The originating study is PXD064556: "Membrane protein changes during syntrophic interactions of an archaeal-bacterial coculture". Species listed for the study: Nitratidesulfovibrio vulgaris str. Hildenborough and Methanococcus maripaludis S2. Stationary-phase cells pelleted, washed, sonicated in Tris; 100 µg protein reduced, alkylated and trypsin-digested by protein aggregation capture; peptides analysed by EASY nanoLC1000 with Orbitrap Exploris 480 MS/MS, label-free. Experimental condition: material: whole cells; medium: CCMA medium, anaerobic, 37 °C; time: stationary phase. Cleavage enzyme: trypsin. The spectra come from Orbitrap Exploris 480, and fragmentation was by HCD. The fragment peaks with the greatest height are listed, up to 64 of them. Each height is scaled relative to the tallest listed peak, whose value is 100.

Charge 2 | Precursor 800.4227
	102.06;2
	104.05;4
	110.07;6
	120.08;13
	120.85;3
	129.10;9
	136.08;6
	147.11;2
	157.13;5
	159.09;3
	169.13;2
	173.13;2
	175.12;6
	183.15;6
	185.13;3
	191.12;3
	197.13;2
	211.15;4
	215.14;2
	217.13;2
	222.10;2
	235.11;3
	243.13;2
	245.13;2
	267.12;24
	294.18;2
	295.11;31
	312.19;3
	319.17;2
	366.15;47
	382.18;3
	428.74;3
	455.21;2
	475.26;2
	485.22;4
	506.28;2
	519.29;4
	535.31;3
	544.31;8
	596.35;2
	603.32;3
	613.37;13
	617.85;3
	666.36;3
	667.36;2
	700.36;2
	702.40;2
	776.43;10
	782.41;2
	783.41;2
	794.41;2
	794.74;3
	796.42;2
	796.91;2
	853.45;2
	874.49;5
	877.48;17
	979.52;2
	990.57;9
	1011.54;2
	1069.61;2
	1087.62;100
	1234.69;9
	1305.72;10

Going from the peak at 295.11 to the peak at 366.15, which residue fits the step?
The gap amounts to 71.04; the matching residue is alanine (A) at residue mass 71.04.

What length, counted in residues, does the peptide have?
The peptide is 13 residues long.

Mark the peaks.
175.12: y1
613.37: y5
776.43: y6
877.48: y7
990.57: y8
1087.62: y9
544.31: y9^2
1234.69: y10
617.85: y10^2
1305.72: y11
295.11: b2
366.15: b3
1069.61: y9-H2O
535.31: y9-H2O^2
267.12: a2
169.13: internal PV-CO
183.15: internal PL-CO
197.13: internal PV
211.15: internal PL
215.14: internal LT
217.13: internal FP-CO
235.11: internal YA
243.13: internal IE
245.13: internal FP
294.18: internal PLT-H2O
312.19: internal PLT
382.18: internal YAF
475.26: internal PLTY
102.06: immonium E
104.05: immonium M
120.08: immonium F
136.08: immonium Y

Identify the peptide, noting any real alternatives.
MYAFPLTYPVIER
Confidence: 99%

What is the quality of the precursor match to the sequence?
By calculation the m/z is 800.4156, which means an error of +8.8 ppm.

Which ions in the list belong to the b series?
b2 and b3.